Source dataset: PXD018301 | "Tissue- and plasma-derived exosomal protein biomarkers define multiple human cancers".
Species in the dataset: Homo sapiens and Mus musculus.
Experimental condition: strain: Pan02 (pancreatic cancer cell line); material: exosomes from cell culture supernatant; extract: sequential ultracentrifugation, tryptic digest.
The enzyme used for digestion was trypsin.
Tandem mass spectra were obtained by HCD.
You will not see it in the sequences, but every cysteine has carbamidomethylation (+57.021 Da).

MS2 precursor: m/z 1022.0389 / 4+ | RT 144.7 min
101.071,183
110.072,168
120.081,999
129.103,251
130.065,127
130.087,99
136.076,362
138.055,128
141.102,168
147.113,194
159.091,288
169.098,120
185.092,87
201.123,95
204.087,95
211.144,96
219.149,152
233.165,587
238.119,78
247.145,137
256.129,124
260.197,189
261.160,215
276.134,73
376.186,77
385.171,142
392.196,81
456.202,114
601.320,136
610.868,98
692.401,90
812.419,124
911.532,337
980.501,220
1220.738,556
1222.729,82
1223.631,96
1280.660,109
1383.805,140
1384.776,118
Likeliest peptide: FLDNSLDTVLNRPPGFLQVCDWLYPLVPDRSPVLK isolated at M+1
Match probability: 45%
Competing matches: FLDNSLDTVLN(+0.98)RPPGFLQVCDWLYPLVPDRSPVLK (confidence 5%); FLDN(+0.98)SLDTVLNRPPGFLQVCDWLYPLVPDRSPVLK (confidence 5%)
Observed mass: 4084.126 Da (M+1 peak)
Interpreted peaks (first sequence):
ion	m/z
immonium Q	101.07
immonium F	120.08
y_1-H2O	129.10
y_1-NH3	130.09
immonium Y	136.08
y_1	147.11
immonium W	159.09
int SP	185.09
int SL	201.12
int PL	211.14
a_2	233.17
y_2	260.20
b_2	261.16
b_3	376.19
y_11++	610.87
y_12++	692.40
y_8	911.53
y_11	1220.74
y_12	1383.81